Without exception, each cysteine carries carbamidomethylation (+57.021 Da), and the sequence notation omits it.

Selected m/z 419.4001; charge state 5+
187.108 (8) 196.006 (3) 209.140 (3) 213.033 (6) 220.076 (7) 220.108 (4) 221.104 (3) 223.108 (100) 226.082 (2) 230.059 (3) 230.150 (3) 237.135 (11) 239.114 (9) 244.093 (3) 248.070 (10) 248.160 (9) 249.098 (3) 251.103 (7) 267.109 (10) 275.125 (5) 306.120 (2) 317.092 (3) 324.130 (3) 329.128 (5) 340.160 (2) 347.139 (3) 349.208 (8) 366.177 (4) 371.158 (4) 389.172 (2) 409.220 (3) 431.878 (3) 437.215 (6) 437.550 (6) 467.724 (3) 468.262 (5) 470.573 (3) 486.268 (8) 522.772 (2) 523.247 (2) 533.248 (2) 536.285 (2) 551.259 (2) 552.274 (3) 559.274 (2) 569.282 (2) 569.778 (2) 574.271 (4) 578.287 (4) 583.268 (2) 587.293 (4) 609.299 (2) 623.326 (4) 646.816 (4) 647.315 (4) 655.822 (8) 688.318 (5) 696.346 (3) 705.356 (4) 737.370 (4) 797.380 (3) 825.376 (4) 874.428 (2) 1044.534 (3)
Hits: {"SYSCSVVHEGLHNHHTTK": "high, 99%"}
Modified residues: only the fixed ones | Formula: C88H133N29O29S | Matched intensity: 80% | Backbone bonds with an ion: 11 of 17 | Observed mass: 2091.964 Da | Peptide ends: one end was not made by the enzyme | Residues the ladder does not order: S1-Y2, S3-V6, G10-L11, T17-K18
Ion assignments: 248.160 y2 | 349.208 y3 | 486.268 y4 | 623.326 y5 | 737.370 y6 | 874.428 y7 | 1044.534 y9 | 522.772 y9(2+) | 587.293 y10(2+) | 655.822 y11(2+) | 437.550 y11(3+) | 705.356 y12(2+) | 470.573 y12(3+) | 251.103 b2 | 230.150 y2-H2O | 468.262 y4-H2O | 578.287 y10-H2O(2+) | 646.816 y11-H2O(2+) | 647.315 y11-NH3(2+) | 696.346 y12-H2O(2+) | 223.108 a2 | 187.108 int(SV) | 209.140 int(VH-CO) | 220.076 int(SC-CO) | 221.104 int(HT-H2O) | 230.059 int(SC-H2O) | 237.135 int(VH) | 239.114 int(HT) | 248.070 int(SC) | 249.098 int(HE-H2O) | 267.109 int(HE) | 275.125 int(HH) | 306.120 int(HEG-H2O) | 324.130 int(HEG) | 329.128 int(CSV-H2O) | 340.160 int(HTT) | 347.139 int(CSV) | 366.177 int(VHE) | 389.172 int(HNH) | 437.215 int(HEGL)

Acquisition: The peptides come from proteins digested with trypsin. Note that the data were acquired on Q Exactive with HCD fragmentation.